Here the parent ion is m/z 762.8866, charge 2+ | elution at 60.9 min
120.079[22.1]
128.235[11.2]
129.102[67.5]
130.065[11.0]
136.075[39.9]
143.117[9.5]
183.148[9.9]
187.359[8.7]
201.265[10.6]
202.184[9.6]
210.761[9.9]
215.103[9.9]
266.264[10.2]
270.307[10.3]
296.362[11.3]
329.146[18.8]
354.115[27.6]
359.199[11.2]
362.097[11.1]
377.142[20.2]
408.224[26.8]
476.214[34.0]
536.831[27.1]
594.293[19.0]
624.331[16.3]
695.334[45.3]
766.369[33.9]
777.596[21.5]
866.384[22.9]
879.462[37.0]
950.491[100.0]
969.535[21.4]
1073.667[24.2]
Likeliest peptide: VDNFVALATGEKGFG
Estimated confidence: 99%
Mods: none
Precursor error: -2.2 ppm
Share of listed intensity explained: 45%
Cleavages seen: 9 of 14
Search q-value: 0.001
Protein: Peptidyl-prolyl cis-trans isomerase B (PPIB, P23284)
Protein positions: 73-87
Order taken from the database: V1-D2, G10-E11, K12-G15
Assignments: y10 = 950.491 | y7 = 695.334 | y9 = 879.462 | b4 = 476.214 | y8 = 766.369 | y4 = 408.224 | F immonium = 120.079 | y6 = 594.293 | b3 = 329.146 | b2 = 215.103

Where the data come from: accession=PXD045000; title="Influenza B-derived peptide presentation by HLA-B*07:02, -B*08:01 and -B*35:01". Species sampled: Homo sapiens. Recorded for this sample: strain: C1R.B*07:02; material: B-lymphoblastoid cells; genotype: transfected with HLA-B*07:02; treatment: uninfected; extract: HLA class I peptides immunopurified with W6/32 antibody; fraction: pool 6. The peptides went into the measurement without being digested by a protease. Note that the instrument was Q Exactive.